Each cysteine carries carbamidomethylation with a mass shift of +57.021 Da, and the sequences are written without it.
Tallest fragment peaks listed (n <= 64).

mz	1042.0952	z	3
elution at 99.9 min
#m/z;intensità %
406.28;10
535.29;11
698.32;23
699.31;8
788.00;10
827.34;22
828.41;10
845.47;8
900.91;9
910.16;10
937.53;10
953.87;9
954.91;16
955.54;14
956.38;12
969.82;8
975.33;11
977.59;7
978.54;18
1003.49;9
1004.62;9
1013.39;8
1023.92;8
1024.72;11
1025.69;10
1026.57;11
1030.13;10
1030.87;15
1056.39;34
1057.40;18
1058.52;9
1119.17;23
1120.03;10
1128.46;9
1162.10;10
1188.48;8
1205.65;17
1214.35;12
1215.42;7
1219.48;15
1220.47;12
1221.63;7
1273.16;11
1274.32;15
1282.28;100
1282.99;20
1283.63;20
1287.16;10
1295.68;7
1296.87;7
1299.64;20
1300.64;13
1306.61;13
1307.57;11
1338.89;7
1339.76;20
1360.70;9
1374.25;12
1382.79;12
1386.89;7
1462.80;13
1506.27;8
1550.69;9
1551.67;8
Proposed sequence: LSCSNPNDYHCLLDESYTQEYEACR - 99%
Modifications: only the fixed ones | Intensity explained: 55% | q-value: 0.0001
Peak assignments:
m/z 406.28: y3
m/z 535.29: y4
m/z 698.32: y5
m/z 699.31: y5 iso1
m/z 788.00: b13++
m/z 827.34: y6
m/z 828.41: y6 iso1
m/z 845.47: b14++
m/z 900.91: b15-H2O++
m/z 910.16: b15++
m/z 953.87: b16++
m/z 955.54: y7
m/z 1004.62: y24+++
m/z 1056.39: y8
m/z 1057.40: y8 iso1
m/z 1119.17: y17++
m/z 1188.48: b10
m/z 1214.35: b20++
m/z 1219.48: y9
m/z 1220.47: y9 iso1
m/z 1273.16: y20-H2O++
m/z 1282.28: y20++
m/z 1295.68: b21++
m/z 1306.61: y10
m/z 1307.57: y10 iso1
m/z 1338.89: y21++
m/z 1382.79: y22++
m/z 1462.80: y23++
m/z 1506.27: y24++
m/z 1550.69: y12
m/z 1551.67: y12 iso1

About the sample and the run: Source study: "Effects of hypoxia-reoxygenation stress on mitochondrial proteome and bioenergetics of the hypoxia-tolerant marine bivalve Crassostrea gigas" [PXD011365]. Organism: Magallana gigas. The sample: material: gill mitochondria; extract: phosphoprotein-enriched mitochondrial proteins. Cleaved with trypsin. Ions fragmented via CID. Fragment masses are of low resolution, good to about 0.5 m/z.